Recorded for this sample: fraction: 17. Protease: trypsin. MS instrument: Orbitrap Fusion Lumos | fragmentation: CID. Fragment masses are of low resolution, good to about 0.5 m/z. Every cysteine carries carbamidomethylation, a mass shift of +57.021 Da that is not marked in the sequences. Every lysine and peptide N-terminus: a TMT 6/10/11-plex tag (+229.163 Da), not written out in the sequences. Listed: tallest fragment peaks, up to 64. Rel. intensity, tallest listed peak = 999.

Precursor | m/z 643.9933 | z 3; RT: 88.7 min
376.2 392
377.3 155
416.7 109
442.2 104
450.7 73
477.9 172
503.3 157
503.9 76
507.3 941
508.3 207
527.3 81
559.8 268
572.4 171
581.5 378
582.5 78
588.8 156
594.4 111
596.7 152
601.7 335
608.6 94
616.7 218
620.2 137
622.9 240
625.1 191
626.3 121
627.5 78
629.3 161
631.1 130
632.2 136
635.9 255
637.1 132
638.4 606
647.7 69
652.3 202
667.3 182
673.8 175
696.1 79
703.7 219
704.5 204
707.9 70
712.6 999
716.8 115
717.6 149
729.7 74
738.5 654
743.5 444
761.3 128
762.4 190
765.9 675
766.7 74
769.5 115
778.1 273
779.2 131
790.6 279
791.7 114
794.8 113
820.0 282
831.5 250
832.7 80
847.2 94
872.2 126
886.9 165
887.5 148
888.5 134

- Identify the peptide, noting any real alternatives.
  LCSIQSENMMMK
Probability: 0.99

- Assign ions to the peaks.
  376.2 = y1; 450.7 = b6-H2O^2; 503.3 = b2; 507.3 = y2; 508.3 = y2 M+1; 581.5 = b8^2; 638.4 = y3; 712.6 = b10^2; 769.5 = y4; 778.1 = b11^2; 831.5 = b5